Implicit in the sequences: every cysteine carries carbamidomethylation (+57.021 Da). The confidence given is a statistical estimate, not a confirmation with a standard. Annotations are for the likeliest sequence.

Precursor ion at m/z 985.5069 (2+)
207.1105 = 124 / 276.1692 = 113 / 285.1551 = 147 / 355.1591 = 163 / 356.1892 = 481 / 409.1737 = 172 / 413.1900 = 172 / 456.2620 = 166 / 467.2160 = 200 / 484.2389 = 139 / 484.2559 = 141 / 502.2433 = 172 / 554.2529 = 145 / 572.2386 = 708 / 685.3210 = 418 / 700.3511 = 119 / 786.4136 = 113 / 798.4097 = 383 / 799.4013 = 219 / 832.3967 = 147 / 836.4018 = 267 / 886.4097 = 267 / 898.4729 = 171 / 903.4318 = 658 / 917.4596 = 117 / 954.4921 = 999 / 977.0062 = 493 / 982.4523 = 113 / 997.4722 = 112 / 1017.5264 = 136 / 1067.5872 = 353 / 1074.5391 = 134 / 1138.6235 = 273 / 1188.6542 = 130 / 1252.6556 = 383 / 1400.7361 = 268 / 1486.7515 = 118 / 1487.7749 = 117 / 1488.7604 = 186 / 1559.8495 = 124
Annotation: 409.1737 (y_3 +M[Oxidation]DK) | 572.2386 (y_4 +Y) | 685.3210 (y_5 +I) | 798.4097 (y_6 +L) | 954.4921 (y_8 +GV) | 1067.5872 (y_9 +I) | 1138.6235 (y_10 +A) | 1252.6556 (y_11 +N) | 1486.7515 (y_13 +SF) | 285.1551 (b_3 +VAN) | 356.1892 (b_4 +A) | 484.2559 (b_5 +Q) | 832.3967 (b_8 +SFN) | 903.4318 (b_9 +A) | 1188.6542 (y_11-CH4SO) | 799.4013 (y_14-NH3(2+)) | 467.2160 (b_5-NH3) | 554.2529 (b_6-NH3) | 700.3511 (b_7-H2O) | 886.4097 (b_9-NH3) | 977.0062 (prec-NH3(2+))
Match: VANAQSFNAIGVLIYM[Oxidation]DK
Probability correct: 99%
Calculated mass: 1968.9979 Da; Mass error: +0.7 ppm; Bond coverage: 11 of 17; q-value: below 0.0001; Source protein: Transferrin receptor protein 1 (Tfrc, Q62351); Residues: 270-287

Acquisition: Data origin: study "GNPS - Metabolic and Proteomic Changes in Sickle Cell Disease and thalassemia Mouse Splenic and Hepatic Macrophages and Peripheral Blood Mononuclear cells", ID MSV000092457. The analysed material came from Mus musculus. Digestion: trypsin. Instrument for these spectra: timsTOF Pro 2.